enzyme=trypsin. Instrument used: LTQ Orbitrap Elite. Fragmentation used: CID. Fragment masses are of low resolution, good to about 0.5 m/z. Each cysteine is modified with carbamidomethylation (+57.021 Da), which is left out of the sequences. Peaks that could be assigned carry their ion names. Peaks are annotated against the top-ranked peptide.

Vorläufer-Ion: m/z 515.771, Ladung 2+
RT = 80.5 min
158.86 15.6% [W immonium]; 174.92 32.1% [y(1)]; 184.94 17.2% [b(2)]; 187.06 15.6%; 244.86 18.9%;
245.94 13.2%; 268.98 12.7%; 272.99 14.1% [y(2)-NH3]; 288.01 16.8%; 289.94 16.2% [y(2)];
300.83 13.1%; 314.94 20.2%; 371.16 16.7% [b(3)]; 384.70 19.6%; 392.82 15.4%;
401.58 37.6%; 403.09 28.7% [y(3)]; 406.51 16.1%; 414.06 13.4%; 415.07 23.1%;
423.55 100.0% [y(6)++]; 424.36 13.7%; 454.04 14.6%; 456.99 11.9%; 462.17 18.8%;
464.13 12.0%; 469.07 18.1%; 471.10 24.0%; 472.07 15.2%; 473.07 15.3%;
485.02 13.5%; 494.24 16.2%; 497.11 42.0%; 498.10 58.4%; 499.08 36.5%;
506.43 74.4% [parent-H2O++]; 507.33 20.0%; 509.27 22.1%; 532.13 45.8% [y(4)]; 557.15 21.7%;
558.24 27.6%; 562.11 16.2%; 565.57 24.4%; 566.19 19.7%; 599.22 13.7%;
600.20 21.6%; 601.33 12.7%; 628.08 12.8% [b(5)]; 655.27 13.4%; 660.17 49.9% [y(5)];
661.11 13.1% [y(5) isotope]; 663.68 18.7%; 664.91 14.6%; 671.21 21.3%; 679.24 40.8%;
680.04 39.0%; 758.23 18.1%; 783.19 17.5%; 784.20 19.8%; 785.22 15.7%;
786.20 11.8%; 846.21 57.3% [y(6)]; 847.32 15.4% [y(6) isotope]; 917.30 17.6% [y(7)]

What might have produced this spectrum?
IAWQEIDR
Probability correct: 0.99

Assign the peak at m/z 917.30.
That peak, m/z 917.30, is y(7): the last 7 residues (AWQEIDR), charge 1+.

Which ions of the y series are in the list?
y1, y2, y3, y4, y5, y6 and y7.

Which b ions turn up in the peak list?
b2, b3 and b5.

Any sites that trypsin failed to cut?
No missed sites.